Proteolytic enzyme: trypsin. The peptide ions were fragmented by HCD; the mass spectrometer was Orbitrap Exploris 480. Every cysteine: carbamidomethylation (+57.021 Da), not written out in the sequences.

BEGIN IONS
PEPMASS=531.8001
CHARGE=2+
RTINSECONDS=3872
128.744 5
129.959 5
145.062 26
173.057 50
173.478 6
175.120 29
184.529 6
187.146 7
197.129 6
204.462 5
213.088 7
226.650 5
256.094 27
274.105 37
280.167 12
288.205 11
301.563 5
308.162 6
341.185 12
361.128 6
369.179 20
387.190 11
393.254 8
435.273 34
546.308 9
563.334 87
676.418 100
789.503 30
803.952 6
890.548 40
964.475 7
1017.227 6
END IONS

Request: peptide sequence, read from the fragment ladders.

The precursor sits at m/z 531.8001 with charge 2+, so the neutral mass is 1061.586 Da.

y ions read from the C-terminal end; the starting point is water plus a proton (19.018):
y1 175.120: +156.102 = R
y2 288.205: +113.085 = L/I
y3 435.273: +147.068 = F
y4 563.334: +128.061 = Q
y5 676.418: +113.084 = L/I
y6 789.503: +113.085 = L/I
y7 890.548: +101.045 = T
Between the last y ion and the whole peptide (MH+): 172.04 = maybe D + G; order not shown

b ions: N-terminus first, starting mass one proton (1.007):
b(n) 173.057: +172.050 = maybe D + G; order not shown
b(n) 274.105: +101.048 = T
b(n) 387.190: +113.085 = L/I

Together the steps give [172.050 Da]TLLQFLR, with each open stretch written as its mass. Each L may be isoleucine.

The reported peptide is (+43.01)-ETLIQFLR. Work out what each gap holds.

(+43.01)-E accounts for the 172.050 gap (calc. 172.048).
Whole peptide: calculated 1061.587 Da, measured 1061.586.

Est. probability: 0.90
Annotation: a1 (145.062), b1 (173.057), y1 (175.120), b2-H2O (256.094), b2 (274.105), y2 (288.205), b3-H2O (369.179), b3 (387.190), y3 (435.273), y4-NH3 (546.308), y4 (563.334), y5 (676.418), y6 (789.503), y7 (890.548)